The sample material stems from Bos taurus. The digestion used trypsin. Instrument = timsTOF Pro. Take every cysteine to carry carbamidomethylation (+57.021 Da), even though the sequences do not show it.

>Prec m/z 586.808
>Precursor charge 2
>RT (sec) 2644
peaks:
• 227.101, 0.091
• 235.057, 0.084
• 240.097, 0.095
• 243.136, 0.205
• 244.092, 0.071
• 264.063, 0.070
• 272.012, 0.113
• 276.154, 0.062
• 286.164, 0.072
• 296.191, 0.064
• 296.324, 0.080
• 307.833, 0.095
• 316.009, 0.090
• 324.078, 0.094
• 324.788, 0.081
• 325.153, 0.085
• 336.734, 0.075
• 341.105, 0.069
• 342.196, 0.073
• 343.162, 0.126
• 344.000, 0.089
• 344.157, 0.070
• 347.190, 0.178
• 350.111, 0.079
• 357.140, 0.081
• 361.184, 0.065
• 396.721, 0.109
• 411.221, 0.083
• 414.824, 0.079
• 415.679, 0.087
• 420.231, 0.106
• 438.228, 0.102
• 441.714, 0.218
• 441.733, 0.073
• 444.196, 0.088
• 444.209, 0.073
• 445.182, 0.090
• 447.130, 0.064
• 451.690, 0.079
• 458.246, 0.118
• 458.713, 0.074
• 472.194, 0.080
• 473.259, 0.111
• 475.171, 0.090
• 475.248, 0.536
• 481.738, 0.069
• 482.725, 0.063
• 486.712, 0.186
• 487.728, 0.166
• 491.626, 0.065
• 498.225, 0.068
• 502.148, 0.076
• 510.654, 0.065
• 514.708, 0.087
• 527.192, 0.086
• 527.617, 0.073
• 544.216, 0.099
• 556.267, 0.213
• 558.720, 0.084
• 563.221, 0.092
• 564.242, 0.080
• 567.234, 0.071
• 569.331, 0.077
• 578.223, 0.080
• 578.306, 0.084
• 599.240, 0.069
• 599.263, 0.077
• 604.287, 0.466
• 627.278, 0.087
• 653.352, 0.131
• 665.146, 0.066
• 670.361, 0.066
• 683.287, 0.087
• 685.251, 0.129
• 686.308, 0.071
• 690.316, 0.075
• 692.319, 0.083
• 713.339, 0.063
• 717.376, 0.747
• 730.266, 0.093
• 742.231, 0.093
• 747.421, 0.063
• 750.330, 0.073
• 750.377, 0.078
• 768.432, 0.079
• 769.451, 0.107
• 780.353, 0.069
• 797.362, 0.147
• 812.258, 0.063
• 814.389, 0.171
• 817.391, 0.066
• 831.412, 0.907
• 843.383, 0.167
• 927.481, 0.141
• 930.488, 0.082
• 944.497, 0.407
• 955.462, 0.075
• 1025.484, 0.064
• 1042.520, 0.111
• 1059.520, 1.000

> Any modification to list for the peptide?
No.

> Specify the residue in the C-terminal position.
The residue is lysine (K).

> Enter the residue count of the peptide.
Number of residues: 10.

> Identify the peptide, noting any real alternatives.
IDLNLEQAEK
P(correct): 0.99

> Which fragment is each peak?
276.154: y2 | 342.196: b3 | 347.190: y3 | 438.228: b4-18 | 475.248: y4 | 569.331: b5 | 604.287: y5 | 717.376: y6 | 814.389: y7-17 | 831.412: y7 | 927.481: y8-17 | 944.497: y8 | 1059.520: y9

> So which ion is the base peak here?
m/z 1059.520 is y9: the last 9 residues (DLNLEQAEK), charge 1+.

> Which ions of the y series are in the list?
y2, y3, y4, y5, y6, y7, y8 and y9.

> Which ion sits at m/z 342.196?
It is b3 at m/z 342.196: the first 3 residues (IDL), charge 1+.